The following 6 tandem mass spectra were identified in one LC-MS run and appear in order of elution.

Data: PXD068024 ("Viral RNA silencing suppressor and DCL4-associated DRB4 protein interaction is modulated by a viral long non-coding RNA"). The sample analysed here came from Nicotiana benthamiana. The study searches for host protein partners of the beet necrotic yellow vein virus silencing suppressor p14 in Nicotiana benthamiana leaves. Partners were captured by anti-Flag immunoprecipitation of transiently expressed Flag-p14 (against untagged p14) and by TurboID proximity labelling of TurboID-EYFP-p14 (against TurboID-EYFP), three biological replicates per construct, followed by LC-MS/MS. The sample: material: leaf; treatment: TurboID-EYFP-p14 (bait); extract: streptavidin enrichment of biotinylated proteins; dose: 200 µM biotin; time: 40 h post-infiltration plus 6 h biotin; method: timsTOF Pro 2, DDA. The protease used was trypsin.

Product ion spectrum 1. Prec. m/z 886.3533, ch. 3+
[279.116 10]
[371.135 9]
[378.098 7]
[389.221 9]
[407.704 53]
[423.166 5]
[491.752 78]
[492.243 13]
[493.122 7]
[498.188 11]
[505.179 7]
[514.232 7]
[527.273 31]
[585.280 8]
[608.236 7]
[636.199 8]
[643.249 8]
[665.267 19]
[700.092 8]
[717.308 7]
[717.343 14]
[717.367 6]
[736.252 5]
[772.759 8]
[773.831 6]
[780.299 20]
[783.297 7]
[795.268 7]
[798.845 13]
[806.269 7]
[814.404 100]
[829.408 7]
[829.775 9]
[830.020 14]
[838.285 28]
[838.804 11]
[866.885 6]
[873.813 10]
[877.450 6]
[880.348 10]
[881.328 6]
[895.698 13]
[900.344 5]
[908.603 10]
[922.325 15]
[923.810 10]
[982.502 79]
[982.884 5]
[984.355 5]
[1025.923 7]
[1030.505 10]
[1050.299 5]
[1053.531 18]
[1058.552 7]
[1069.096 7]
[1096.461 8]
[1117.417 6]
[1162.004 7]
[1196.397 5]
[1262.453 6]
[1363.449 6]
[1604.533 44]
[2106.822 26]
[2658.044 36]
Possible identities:
- MYQGAGGDM(ox)GGAM(ox)DDDAPAPSGGSGAGPK (90%)
Error: -3.6 ppm
Explained intensity: 54%
Bond coverage: 9 of 28
Precursor neutral mass: 2656.038 Da
Assignments: 814.404 y10+, 982.502 y12+, 491.752 y12++, 407.704 y10++, 1604.533 b16+, 527.273 y13++, 2106.822 y24+, 780.299 b8+, 665.267 b7+, 1053.531 y13+, 717.343 y9+, 880.348 precursor-H2O+++, 378.098 internal M(ox)DD, 493.122 internal M(ox)DDD, 423.166 b3+, 984.355 b10+

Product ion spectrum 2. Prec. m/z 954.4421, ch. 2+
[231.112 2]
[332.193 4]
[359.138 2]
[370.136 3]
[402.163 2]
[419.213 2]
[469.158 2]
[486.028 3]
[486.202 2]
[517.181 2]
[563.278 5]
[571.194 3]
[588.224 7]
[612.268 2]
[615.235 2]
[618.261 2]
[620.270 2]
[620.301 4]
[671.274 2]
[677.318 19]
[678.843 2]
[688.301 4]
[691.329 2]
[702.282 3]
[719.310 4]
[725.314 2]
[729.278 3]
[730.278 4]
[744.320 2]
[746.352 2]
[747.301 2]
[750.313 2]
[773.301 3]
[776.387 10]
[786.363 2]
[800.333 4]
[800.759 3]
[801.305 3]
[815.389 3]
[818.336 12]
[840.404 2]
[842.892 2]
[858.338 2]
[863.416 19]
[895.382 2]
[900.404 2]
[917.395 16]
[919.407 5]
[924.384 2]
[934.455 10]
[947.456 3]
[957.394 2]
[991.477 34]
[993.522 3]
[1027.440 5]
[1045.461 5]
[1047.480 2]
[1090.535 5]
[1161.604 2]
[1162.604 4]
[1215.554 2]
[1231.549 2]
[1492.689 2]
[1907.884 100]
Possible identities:
- MVGESNEAVGASVGGGSSGQK (99%)
Error: +0.3 ppm
Explained intensity: 48%
Bond coverage: 13 of 20
Precursor neutral mass: 1906.870 Da
Assignments: 991.477 y12+, 677.318 y8+, 863.416 y10+, 917.395 b9+, 818.336 b8+, 934.455 y11+, 776.387 y9+, 1090.535 y13+, 1045.461 b11+, 1027.440 b11-H2O+, 563.278 y6+, 332.193 y3+, 800.333 b8-H2O+, 730.278 b7-NH3+, 620.301 y7+, 801.305 b8-NH3+, 729.278 b7-H2O+, 747.301 b7+, 957.394 b10-NH3+, 1231.549 b13+, 746.352 y17++, 1161.604 y14+, 618.261 b6+, 231.112 b2+, 402.163 internal SNEA, 486.202 b5-H2O+

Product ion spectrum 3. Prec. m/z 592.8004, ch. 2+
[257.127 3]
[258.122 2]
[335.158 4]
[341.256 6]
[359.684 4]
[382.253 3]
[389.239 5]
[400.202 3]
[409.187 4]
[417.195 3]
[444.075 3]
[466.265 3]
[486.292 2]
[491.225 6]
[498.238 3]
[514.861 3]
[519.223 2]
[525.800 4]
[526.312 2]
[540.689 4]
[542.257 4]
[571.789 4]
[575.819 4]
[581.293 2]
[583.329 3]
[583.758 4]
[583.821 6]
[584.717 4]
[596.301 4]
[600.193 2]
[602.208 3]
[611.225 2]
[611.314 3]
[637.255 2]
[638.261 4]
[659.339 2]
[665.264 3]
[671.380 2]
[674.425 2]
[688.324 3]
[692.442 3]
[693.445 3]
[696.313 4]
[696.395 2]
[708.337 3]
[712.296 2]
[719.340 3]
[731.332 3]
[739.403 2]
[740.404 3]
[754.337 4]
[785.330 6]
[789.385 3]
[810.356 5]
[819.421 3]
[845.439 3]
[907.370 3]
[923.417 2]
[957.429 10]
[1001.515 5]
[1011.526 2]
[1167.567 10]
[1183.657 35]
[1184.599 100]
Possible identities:
- KVFNDDTFAK (90%)
Error: -0.9 ppm
Explained intensity: 36%
Bond coverage: 5 of 9
Precursor neutral mass: 1183.586 Da
Assignments: 1184.599 precursor+, 957.429 y8+, 810.356 y7+, 696.313 y6+, 719.340 b6+, 466.265 y4+, 581.293 y5+

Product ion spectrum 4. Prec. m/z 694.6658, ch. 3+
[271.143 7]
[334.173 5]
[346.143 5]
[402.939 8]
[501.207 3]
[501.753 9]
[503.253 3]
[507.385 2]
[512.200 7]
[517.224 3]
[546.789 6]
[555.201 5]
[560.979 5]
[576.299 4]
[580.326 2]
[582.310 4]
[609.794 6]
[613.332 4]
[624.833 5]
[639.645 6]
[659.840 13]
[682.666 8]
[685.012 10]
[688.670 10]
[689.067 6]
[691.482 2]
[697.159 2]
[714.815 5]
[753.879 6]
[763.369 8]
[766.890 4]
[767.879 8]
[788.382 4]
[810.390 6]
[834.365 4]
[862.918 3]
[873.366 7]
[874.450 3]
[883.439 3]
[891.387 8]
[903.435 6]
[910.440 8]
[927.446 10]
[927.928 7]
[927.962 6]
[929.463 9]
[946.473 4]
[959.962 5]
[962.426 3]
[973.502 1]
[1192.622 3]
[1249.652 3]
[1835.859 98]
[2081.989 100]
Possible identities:
- FVSESGRFPLAGSEEDAQR (99%)
Error: -2.8 ppm
Explained intensity: 58%
Bond coverage: 9 of 18
Precursor neutral mass: 2080.976 Da
Assignments: 2081.989 precursor+, 1835.859 y17+, 659.840 b13-NH3++, 688.670 precursor-H2O+++, 763.369 b7+, 891.387 y8+, 910.440 b8+, 873.366 y8-H2O+, 810.390 y15++, 334.173 b3+, 624.833 b12++, 834.365 y7+, 788.382 b15-H2O++, 766.890 y14++, 962.426 y9+

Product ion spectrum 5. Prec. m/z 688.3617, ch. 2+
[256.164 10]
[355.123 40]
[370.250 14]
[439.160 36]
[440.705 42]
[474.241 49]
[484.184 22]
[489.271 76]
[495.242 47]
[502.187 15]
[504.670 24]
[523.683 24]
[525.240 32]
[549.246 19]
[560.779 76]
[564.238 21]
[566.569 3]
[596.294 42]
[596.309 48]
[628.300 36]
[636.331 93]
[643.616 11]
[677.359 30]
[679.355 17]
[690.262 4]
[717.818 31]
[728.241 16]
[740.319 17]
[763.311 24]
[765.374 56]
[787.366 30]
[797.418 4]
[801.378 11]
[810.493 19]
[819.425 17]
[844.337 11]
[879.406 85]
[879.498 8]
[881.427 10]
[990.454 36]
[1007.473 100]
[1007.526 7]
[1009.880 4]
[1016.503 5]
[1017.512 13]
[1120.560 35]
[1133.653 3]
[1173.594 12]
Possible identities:
- LAALQNEFENVK (99%)
Error: -4.0 ppm
Explained intensity: 50%
Bond coverage: 8 of 11
Precursor neutral mass: 1374.709 Da
Assignments: 1007.473 y8+, 636.331 y5+, 879.406 y7+, 489.271 y4+, 560.779 y9++, 765.374 y6+, 596.309 y10++, 495.242 y8-H2O++, 990.454 y8-NH3+, 1120.560 y9+, 679.355 precursor-H2O++, 1173.594 y10-H2O+, 256.164 b3+, 1016.503 b9+

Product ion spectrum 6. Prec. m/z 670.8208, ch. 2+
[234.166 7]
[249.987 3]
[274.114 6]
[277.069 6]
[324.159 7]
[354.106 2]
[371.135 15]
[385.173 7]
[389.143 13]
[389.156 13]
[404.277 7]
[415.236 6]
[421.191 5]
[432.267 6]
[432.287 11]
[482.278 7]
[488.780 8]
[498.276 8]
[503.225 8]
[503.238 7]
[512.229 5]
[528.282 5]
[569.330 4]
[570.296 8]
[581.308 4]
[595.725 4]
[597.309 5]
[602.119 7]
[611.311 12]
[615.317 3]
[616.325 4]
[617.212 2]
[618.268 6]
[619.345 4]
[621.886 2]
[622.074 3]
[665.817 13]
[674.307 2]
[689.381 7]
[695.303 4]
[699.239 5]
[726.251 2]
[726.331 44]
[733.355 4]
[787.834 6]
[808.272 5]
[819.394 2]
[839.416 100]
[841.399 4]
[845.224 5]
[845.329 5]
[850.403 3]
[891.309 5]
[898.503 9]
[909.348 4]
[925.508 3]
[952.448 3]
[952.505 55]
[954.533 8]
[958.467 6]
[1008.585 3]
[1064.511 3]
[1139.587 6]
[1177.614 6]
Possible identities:
- DSWLIDYEATK (90%)
Error: -1.9 ppm
Explained intensity: 46%
Bond coverage: 4 of 10
Precursor neutral mass: 1339.627 Da
Assignments: 839.416 y7+, 952.505 y8+, 726.331 y6+, 371.135 b3-H2O+, 389.143 b3+, 611.311 y5+, 597.309 b5-H2O+, 528.282 internal WLID, 615.317 b5+